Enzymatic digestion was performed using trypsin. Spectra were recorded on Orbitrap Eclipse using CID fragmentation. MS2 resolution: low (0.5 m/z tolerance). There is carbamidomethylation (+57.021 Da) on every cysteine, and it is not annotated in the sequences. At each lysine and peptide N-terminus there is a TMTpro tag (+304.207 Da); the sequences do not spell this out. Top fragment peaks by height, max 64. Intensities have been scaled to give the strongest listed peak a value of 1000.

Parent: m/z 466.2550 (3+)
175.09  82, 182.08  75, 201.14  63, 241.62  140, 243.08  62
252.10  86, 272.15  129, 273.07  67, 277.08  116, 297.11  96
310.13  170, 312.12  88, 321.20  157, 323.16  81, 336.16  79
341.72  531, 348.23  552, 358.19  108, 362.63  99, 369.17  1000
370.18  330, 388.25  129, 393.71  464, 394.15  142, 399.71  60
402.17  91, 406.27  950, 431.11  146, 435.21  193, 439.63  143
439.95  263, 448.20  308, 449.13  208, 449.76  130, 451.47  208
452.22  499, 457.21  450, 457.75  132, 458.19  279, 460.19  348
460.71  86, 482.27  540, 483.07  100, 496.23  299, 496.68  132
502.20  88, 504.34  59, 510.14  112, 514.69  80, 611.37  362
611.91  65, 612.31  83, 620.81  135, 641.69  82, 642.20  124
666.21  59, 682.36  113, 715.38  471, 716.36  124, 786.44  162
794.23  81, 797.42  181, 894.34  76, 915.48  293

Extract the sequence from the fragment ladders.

Precursor m/z 466.2550 at 3+ works out to 1395.743 Da neutral mass.

In the y series, reading runs from the C-terminus and begins at water plus a proton (19.018):
y1 175.09: +156.07 = R
y2 312.12: +137.03 = H
y3 369.17: +57.05 = G
y4 482.27: +113.10 = L/I
y5 611.37: +129.10 = E
y6 682.36: +70.99 = A
y7 797.42: +115.06 = D
y8 894.34: +96.92 = P
Difference between MH+ and the last y ion: 502.41 = maybe P + T, or V + V, after taking off the terminal +304.21; order not shown

b ladder, starting at 1.007 for a proton, read from the N-terminus:
b1 406.27: +405.26 = T with the terminal +304.21
b ion 715.38: +309.11 = a gap, left open
b ion 786.44: +71.06 = A
b ion 915.48: +129.04 = E

Joining the ladders at b 406.27 and y 894.34: 97.15 = P

The peptide that matches is TPPDAELGHR, with a calculated mass of 1395.743 Da. The ladders do not distinguish L from I.

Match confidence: 99%
Fragment matches: 175.09 y1, 241.62 y4++, 312.12 y2, 341.72 y6++, 369.17 y3, 370.18 y3 M+1, 393.71 b5++, 406.27 b1, 448.20 y8++, 460.19 p-H2O+++, 482.27 y4, 496.23 y9++, 514.69 b7++, 611.37 y5, 611.91 b9++, 682.36 y6, 715.38 b4, 716.36 b4 M+1, 786.44 b5, 797.42 y7, 894.34 y8, 915.48 b6